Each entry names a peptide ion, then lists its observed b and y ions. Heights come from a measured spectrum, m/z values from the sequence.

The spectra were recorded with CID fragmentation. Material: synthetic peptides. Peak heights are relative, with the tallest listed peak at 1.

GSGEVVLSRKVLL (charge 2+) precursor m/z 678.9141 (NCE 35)
245.1860: 0.02 (y_2)
331.1248: 0.05 (b_4)
430.1932: 0.09 (b_5)
464.3211: 0.02 (y_8^2+)
472.3493: 0.05 (y_4)
507.2906: 0.07 (b_10^2+)
513.8553: 0.14 (y_9^2+)
529.2617: 0.08 (b_6)
556.8248: 1.00 (b_11^2+)
578.3766: 0.03 (y_10^2+)
606.8873: 0.08 (y_11^2+)
613.3668: 0.66 (b_12^2+)
628.4504: 0.07 (y_5)
642.3457: 0.06 (b_7)
650.4034: 0.02 (y_12^2+)
715.4825: 0.22 (y_6)
729.3777: 0.02 (b_8)
828.5665: 0.32 (y_7)
885.4789: 0.12 (b_9)
927.6349: 0.31 (y_8)
1013.5738: 0.18 (b_10)
1026.7034: 0.09 (y_9)
1112.6422: 0.08 (b_11)

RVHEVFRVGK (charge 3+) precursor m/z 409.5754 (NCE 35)
147.1128: 0.04 (y_1)
197.1215: 0.22 (b_3^2+)
204.1343: 0.06 (y_2)
256.1768: 0.11 (b_2)
261.6428: 0.88 (b_4^2+)
303.2027: 0.14 (y_3)
311.1770: 0.54 (b_5^2+)
353.2239: 0.51 (y_6^2+)
384.7112: 0.06 (b_6^2+)
393.2357: 1.00 (b_3)
417.7452: 0.28 (y_7^2+)
459.3038: 0.14 (y_4)
462.7617: 0.19 (b_7^2+)
486.2747: 0.11 (y_8^2+)
512.2960: 0.06 (b_8^2+)
522.2783: 0.56 (b_4)
535.8089: 0.03 (y_9^2+)
540.8067: 0.42 (b_9^2+)
606.3722: 0.89 (y_5)
621.3467: 0.06 (b_5)
705.4406: 0.31 (y_6)
834.4832: 0.08 (y_7)

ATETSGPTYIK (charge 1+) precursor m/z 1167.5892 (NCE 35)
403.1823: 0.04 (b_4)
423.2602: 0.10 (y_3)
490.2144: 0.03 (b_5)
524.3079: 0.04 (y_4)
547.2358: 0.04 (b_6)
621.3607: 0.61 (y_5)
644.2886: 0.02 (b_7)
678.3821: 0.85 (y_6)
745.3363: 0.06 (b_8)
765.4141: 0.66 (y_7)
866.4618: 1.00 (y_8)
908.3996: 0.24 (b_9)
995.5044: 0.31 (y_9)
1021.4836: 0.26 (b_10)
1096.5521: 0.08 (y_10)

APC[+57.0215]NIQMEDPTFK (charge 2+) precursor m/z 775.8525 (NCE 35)
294.1812: 0.07 (y_2)
329.1278: 0.08 (b_3)
395.2289: 0.04 (y_3)
443.1707: 0.08 (b_4)
492.2816: 1.00 (y_4)
498.2288: 0.09 (y_8^2+)
554.7708: 0.01 (y_9^2+)
556.2548: 0.19 (b_5)
607.3086: 0.25 (y_5)
611.7922: 0.04 (y_10^2+)
684.3134: 0.12 (b_6)
691.8076: 0.14 (y_11^2+)
736.3512: 0.24 (y_6)
740.3340: 0.53 (y_12^2+)
815.3539: 0.06 (b_7)
867.3917: 0.40 (y_7)
944.3964: 0.12 (b_8)
995.4503: 0.53 (y_8)
1059.4233: 0.98 (b_9)
1108.5343: 0.17 (y_9)
1222.5773: 0.17 (y_10)
1257.5238: 0.03 (b_11)
1382.6079: 0.12 (y_11)
1404.5923: 0.05 (b_12)

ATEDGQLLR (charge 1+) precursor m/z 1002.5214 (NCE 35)
586.3671: 1.00 (y_5)
602.2416: 0.01 (b_6)
701.3940: 0.18 (y_6)
715.3257: 0.01 (b_7)
828.4098: 0.01 (b_8)

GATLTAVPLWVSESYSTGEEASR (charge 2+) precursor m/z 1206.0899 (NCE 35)
462.2307: 0.02 (y_4)
515.2824: 0.03 (b_6)
614.3508: 0.10 (b_7)
648.2947: 0.03 (y_6)
749.3424: 0.03 (y_7)
824.4876: 0.03 (b_9)
836.3745: 0.14 (y_8)
899.4182: 0.04 (y_16^2+)
948.9523: 0.03 (y_17^2+)
999.4378: 0.08 (y_9)
1010.5670: 0.05 (b_10)
1086.4698: 0.09 (y_10)
1091.5367: 0.05 (y_20^2+)
1109.6354: 0.08 (b_11)
1215.5125: 0.02 (y_11)
1302.5444: 0.19 (y_12)
1325.7100: 0.02 (b_13)
1401.6128: 0.13 (y_13)
1412.7421: 0.03 (b_14)
1575.8053: 0.05 (b_15)
1587.6921: 0.08 (y_14)
1662.8374: 0.01 (b_16)
1700.7762: 0.02 (y_15)
1763.8850: 0.01 (b_17)
1797.8290: 1.00 (y_16)
1896.8973: 0.07 (y_17)
1967.9346: 0.02 (y_18)

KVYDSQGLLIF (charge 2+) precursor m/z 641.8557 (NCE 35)
279.1703: 0.13 (y_2)
391.2340: 0.03 (b_3)
392.2544: 0.05 (y_3)
446.2322: 0.02 (b_8^2+)
502.7742: 0.42 (b_9^2+)
506.2609: 0.03 (b_4)
559.3162: 1.00 (b_10^2+)
562.3599: 0.02 (y_5)
593.2930: 0.04 (b_5)
690.4185: 0.01 (y_6)
721.3515: 0.05 (b_6)
777.4505: 0.02 (y_7)
778.3730: 0.02 (b_7)
891.4570: 0.18 (b_8)
892.4775: 0.08 (y_8)
1004.5411: 0.51 (b_9)
1055.5408: 0.01 (y_9)
1117.6252: 0.12 (b_10)

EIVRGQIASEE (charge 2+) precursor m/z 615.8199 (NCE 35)
243.1339: 0.05 (b_2)
277.1030: 0.16 (y_2)
342.2024: 0.05 (b_3)
364.1351: 0.46 (y_3)
398.7374: 0.04 (b_7^2+)
434.2560: 0.12 (b_8^2+)
435.1722: 0.58 (y_4)
445.2223: 0.01 (y_8^2+)
477.7720: 0.08 (b_9^2+)
494.7565: 0.06 (y_9^2+)
498.3035: 0.37 (b_4)
542.2933: 0.53 (b_10^2+)
548.2562: 0.31 (y_5)
551.2986: 0.07 (y_10^2+)
555.3250: 0.05 (b_5)
676.3148: 0.02 (y_6)
683.3835: 0.29 (b_6)
733.3363: 0.13 (y_7)
796.4676: 1.00 (b_7)
867.5047: 1.00 (b_8)
889.4374: 0.17 (y_8)
954.5367: 0.55 (b_9)
988.5058: 0.15 (y_9)
1083.5793: 0.24 (b_10)

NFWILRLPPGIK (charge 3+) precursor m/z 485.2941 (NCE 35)
262.1186: 0.09 (b_2)
390.7581: 0.03 (y_7^2+)
414.2711: 0.02 (y_4)
415.7372: 0.04 (b_6^2+)
447.3002: 0.12 (y_8^2+)
448.1979: 0.02 (b_3)
472.2793: 0.02 (b_7^2+)
503.8422: 0.16 (y_9^2+)
511.3239: 0.05 (y_5)
569.3320: 0.01 (b_9^2+)
596.8819: 1.00 (y_10^2+)
597.8428: 0.11 (b_10^2+)
624.4079: 0.02 (y_6)
670.4161: 0.08 (y_11^2+)

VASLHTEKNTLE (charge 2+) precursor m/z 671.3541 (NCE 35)
258.1448: 0.03 (b_3)
261.1445: 0.05 (y_2)
369.6927: 0.01 (b_7^2+)
371.2289: 0.01 (b_4)
433.7402: 0.01 (b_8^2+)
476.2351: 0.03 (y_4)
486.2433: 0.09 (y_8^2+)
490.7616: 0.08 (b_9^2+)
508.2878: 0.18 (b_5)
541.2855: 0.15 (b_10^2+)
542.7853: 0.06 (y_9^2+)
586.3013: 0.19 (y_10^2+)
597.8275: 1.00 (b_11^2+)
604.3301: 0.09 (y_5)
609.3355: 0.10 (b_6)
621.8199: 0.13 (y_11^2+)
733.3727: 0.08 (y_6)
738.3781: 0.13 (b_7)
834.4203: 0.28 (y_7)
866.4730: 0.10 (b_8)
971.4792: 0.22 (y_8)
980.5160: 0.07 (b_9)
1081.5636: 0.12 (b_10)
1084.5634: 0.03 (y_9)
1171.5953: 0.02 (y_10)
1194.6477: 0.05 (b_11)

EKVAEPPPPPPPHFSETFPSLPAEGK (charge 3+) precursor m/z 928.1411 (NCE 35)
351.1951: 0.03 (y_7^2+)
357.2133: 0.03 (b_3)
404.2140: 0.03 (y_4)
428.2504: 0.02 (b_4)
501.2667: 0.09 (y_5)
521.7820: 0.07 (b_10^2+)
557.2930: 0.13 (b_5)
570.3084: 0.02 (b_11^2+)
588.3008: 0.01 (y_11^2+)
614.3508: 0.02 (y_6)
618.8348: 0.01 (b_12^2+)
654.3457: 0.02 (b_6)
687.3643: 0.05 (b_13^2+)
701.3828: 0.03 (y_7)
705.3510: 0.02 (y_13^2+)
751.3985: 0.03 (b_7)
773.8804: 0.01 (y_14^2+)
798.4356: 0.22 (y_8)
804.4145: 0.06 (b_15^2+)
822.4069: 0.03 (y_15^2+)
848.4512: 0.07 (b_8)
868.9358: 0.05 (b_16^2+)
870.9332: 0.08 (y_16^2+)
919.4596: 0.21 (y_17^2+)
945.5040: 0.06 (y_9)
967.9860: 0.05 (y_18^2+)
992.9938: 0.14 (b_18^2+)
1016.5124: 0.70 (y_19^2+)
1041.5201: 0.03 (b_19^2+)
1042.5568: 0.03 (b_10)
1046.5516: 0.08 (y_10)
1065.0387: 0.15 (y_20^2+)
1113.5652: 1.00 (y_21^2+)
1141.5782: 0.05 (b_21^2+)
1175.5942: 0.03 (y_11)
1178.0864: 0.03 (y_22^2+)
1213.6050: 0.06 (y_23^2+)
1225.6232: 0.01 (b_23^2+)
1236.6624: 0.01 (b_12)
1262.6263: 0.10 (y_12)
1290.1445: 0.02 (b_24^2+)
1318.6552: 0.01 (b_25^2+)
1409.6947: 0.04 (y_13)